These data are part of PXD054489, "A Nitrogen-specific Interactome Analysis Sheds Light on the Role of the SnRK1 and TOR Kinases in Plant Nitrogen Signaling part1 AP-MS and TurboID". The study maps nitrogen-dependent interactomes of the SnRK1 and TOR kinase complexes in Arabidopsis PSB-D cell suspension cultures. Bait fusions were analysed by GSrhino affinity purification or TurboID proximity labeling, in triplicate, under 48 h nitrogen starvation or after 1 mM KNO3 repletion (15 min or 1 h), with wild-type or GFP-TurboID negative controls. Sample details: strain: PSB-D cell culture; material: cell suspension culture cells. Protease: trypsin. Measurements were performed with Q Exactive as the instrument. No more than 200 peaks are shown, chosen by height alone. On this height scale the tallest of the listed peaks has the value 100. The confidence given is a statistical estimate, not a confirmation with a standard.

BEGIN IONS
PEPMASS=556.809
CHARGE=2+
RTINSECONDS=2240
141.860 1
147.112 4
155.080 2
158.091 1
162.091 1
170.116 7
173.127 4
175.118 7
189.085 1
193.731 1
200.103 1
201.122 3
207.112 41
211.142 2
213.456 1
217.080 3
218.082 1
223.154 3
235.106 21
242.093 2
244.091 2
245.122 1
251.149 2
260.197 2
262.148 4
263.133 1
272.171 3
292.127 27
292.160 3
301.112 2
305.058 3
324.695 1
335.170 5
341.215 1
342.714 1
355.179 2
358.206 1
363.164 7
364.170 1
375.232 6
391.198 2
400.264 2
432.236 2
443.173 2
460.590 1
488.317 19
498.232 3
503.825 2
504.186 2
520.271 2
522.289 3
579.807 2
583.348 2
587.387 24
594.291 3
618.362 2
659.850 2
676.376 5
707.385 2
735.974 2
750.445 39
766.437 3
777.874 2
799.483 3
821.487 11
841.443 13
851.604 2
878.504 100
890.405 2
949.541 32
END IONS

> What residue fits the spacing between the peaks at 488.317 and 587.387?
For a gap of 99.070, the match is valine (V), with residue mass 99.068.

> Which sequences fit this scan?
1. YAGAYVLLSR, 0.99

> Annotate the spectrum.
878.504	y8
207.112	a2
750.445	y6
949.541	y9
292.127	b3
587.387	y5
235.106	b2
488.317	y4
821.487	y7
175.118	y1
363.164	b4
375.232	y3
335.170	a4
173.127	int(LS-CO)
262.148	y2
201.122	int(LS)
391.198	int(GAYV)
200.103	int(AGA)
358.206	y3-NH3
364.170	b4 13C
245.122	y2-NH3
158.091	y1-NH3